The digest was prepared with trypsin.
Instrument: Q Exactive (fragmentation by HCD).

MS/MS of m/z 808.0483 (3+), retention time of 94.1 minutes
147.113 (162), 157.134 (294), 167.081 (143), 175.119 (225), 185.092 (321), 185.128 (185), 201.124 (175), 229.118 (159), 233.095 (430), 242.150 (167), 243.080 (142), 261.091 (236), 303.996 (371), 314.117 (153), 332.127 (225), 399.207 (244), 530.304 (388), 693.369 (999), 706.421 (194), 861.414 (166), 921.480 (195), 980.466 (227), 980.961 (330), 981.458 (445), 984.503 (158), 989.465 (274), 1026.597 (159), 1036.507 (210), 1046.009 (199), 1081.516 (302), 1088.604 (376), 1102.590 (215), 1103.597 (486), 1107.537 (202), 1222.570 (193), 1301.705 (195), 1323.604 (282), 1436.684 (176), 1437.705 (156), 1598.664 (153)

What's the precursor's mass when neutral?
Result 2421.123 Da; calc: (m/z − 1.00728) × 3.

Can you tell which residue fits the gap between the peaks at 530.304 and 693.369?
The interval measures 163.065 and matches tyrosine (Y), residue mass 163.063.

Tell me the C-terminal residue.
Residue: arginine (R).

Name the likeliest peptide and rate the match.
EMAIQEFHLTDADDIYQNLR (secure)

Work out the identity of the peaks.
157.134 -> internal AI-CO, 175.119 -> y1, 185.128 -> internal AI, 201.124 -> internal DI-CO, 229.118 -> internal DI, 233.095 -> a2, 242.150 -> internal IQ, 243.080 -> b2-H2O, 261.091 -> b2, 314.117 -> b3-H2O, 332.127 -> b3, 530.304 -> y4, 693.369 -> y5, 921.480 -> y7, 980.466 -> y16-H2O 2+, 980.961 -> y16-NH3 2+, 981.458 -> y16-NH3 2+ M+1, 989.465 -> y16 2+, 1036.507 -> y8, 1046.009 -> y17 2+, 1081.516 -> y18 2+, 1107.537 -> y9, 1222.570 -> y10, 1323.604 -> y11, 1436.684 -> y12, 1598.664 -> b14-H2O

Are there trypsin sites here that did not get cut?
None present.

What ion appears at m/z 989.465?
That peak, m/z 989.465, is y16 2+: the last 16 residues (QEFHLTDADDIYQNLR), charge 2+.